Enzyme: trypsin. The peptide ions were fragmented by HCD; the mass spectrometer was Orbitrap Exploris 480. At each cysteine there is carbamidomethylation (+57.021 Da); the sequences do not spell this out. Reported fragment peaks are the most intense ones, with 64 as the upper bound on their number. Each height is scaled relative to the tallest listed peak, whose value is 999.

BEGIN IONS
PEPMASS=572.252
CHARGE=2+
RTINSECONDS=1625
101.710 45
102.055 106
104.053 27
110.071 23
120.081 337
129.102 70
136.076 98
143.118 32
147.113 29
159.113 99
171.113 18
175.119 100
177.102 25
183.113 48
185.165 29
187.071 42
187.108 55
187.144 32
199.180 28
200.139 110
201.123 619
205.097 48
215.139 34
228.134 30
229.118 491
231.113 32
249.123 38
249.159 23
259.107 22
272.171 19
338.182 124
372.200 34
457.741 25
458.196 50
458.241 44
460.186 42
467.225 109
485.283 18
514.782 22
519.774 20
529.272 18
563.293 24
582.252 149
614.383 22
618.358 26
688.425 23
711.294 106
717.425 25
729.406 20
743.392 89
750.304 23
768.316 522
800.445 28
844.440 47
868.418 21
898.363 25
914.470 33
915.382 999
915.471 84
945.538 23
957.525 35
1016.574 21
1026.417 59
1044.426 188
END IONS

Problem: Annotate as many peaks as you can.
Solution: [(915.382, "y7"), (201.123, "a2"), (768.316, "y6"), (229.118, "b2"), (120.081, "imm(F)"), (1044.426, "y8"), (582.252, "y4"), (338.182, "y2"), (467.225, "y3"), (711.294, "y5"), (102.055, "imm(E)"), (175.119, "y1"), (136.076, "imm(Y)"), (1026.417, "y8-H2O"), (458.196, "y7^2"), (205.097, "internal FG"), (187.071, "internal GE"), (177.102, "internal FG-CO"), (898.363, "y7-NH3"), (750.304, "y6-H2O")]

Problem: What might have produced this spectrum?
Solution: VEFGEDEYR
Probability: 99%

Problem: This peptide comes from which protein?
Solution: N-acetylneuraminate synthase (C0Q92_20750, D6B393, Streptomyces albidoflavus), residues 92 to 100 (not unique: other genes encoding it, 2).

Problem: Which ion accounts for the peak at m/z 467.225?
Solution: The ion at m/z 467.225 is y3, corresponding to the last 3 residues (EYR), charge 1+.

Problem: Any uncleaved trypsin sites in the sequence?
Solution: No missed cleavages.